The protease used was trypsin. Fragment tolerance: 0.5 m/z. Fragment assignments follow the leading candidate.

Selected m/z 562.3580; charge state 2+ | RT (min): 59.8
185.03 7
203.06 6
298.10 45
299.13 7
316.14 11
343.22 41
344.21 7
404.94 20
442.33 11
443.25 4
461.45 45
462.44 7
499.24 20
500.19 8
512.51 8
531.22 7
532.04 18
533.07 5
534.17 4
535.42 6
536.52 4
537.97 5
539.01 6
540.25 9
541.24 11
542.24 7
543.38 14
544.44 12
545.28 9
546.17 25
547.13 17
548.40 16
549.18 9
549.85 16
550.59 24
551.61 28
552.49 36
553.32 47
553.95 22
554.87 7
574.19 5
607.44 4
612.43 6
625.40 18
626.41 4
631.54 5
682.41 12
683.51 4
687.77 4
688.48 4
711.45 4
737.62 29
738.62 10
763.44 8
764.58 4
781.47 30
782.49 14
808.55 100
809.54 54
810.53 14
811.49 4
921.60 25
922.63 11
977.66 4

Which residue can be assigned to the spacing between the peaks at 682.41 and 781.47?
Peak-to-peak difference 99.06; matches valine (V), residue mass 99.07.

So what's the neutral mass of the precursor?
Neutral mass = 2 × (m/z − 1.00728) = 1122.701 Da.

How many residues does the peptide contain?
It contains 11 residues.

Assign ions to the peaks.
b(2)-H2O: 185.03
b(2): 203.06
b(3)-H2O: 298.10
b(3): 316.14
y(3): 343.22
y(8)(2+): 404.94
y(4): 442.33
y(4) isotope: 443.25
y(9)(2+): 461.45
y(5): 499.24
y(5) isotope: 500.19
parent-H2O(2+): 553.32
b(6)-H2O: 607.44
y(6): 612.43
b(6): 625.40
b(6) isotope: 626.41
b(7): 682.41
b(7) isotope: 683.51
y(7): 711.45
b(8)-H2O: 763.44
b(8)-H2O isotope: 764.58
b(8): 781.47
b(8) isotope: 782.49
y(8): 808.55
y(8) isotope: 809.54
y(9): 921.60
y(9) isotope: 922.63
b(10): 977.66

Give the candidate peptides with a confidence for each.
TTLPVIGVPVK
Probability correct: 0.99

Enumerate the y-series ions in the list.
y3, y4, y5, y6, y7, y8 and y9.

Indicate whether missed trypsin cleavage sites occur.
The peptide contains none.

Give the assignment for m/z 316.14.
m/z 316.14 is assigned as b(3), that is, the first 3 residues (TTL), charge 1+.